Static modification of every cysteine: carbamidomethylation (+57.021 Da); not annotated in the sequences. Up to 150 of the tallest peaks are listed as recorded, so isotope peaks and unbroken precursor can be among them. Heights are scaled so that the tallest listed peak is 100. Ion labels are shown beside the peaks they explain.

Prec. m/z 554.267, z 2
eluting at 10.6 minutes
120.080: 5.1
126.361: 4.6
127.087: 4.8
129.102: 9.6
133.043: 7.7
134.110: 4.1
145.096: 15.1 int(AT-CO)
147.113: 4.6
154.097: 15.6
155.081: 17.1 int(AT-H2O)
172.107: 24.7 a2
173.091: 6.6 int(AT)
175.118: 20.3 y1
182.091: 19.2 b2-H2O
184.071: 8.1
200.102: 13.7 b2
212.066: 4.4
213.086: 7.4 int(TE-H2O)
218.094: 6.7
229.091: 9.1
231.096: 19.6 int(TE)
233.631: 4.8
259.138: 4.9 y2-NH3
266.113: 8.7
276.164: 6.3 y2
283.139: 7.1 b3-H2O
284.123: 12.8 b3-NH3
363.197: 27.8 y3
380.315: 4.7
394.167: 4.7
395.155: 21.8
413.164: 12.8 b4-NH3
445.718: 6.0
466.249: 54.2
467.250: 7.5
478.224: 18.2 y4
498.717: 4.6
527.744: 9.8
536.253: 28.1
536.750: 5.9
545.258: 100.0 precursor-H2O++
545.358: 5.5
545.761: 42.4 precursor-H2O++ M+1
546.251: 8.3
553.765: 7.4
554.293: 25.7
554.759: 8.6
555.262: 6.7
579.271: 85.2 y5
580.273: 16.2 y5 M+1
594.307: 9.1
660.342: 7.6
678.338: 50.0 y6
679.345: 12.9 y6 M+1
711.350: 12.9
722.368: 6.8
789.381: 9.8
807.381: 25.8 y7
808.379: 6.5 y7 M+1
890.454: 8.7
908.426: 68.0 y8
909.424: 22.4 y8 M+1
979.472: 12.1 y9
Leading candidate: QATEVTDSTR, confident, 99%
Molecular formula: C43H74N14O20; Calculated monoisotopic mass: 1106.5204 Da; Bond coverage: 9 of 9; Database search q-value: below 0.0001; Organism: Caenorhabditis elegans; Neutral mass: 1106.519 Da

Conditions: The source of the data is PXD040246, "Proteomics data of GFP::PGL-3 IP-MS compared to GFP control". The sample was taken from Caenorhabditis elegans. Sample details: material: embryos; treatment: heat stress (26 °C); extract: GFP-Trap immunoprecipitation. Protease for the digest: trypsin. Acquired on Orbitrap Exploris 480 with HCD.